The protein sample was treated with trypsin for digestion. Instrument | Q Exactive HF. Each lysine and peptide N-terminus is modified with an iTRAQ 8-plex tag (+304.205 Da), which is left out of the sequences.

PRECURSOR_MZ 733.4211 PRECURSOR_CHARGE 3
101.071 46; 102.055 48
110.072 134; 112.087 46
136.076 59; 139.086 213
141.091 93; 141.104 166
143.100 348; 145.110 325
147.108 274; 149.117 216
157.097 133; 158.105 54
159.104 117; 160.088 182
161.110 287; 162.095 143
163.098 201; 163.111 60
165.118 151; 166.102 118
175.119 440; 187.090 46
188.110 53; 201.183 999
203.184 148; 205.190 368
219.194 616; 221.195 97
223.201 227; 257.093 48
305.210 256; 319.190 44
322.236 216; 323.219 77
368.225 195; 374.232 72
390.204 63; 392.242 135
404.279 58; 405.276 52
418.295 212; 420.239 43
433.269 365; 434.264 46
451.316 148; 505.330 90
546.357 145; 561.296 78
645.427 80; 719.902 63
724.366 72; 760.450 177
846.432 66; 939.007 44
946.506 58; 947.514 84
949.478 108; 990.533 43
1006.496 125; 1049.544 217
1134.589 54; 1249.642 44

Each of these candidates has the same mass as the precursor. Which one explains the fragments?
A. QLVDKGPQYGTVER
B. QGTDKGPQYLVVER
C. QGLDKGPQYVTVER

Answer: A
Tally of matched b and y ions: 10 for A, 2 for B and 2 for C.

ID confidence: highly likely
Peaks accounted for: 175.119 is y1 +R, 561.296 is y5, 724.366 is y6 +Y, 949.478 is y8 +PQ, 1006.496 is y9 +G, 719.902 is y10++ +K, 433.269 is b1 +Q, 546.357 is b2 +L, 645.427 is b3 +V, 760.450 is b4 +D, 405.276 is a1, 101.071 is imm. Q, 102.055 is imm. E, 112.087 is imm. R-NH3, 136.076 is imm. Y, 305.210 is intact tag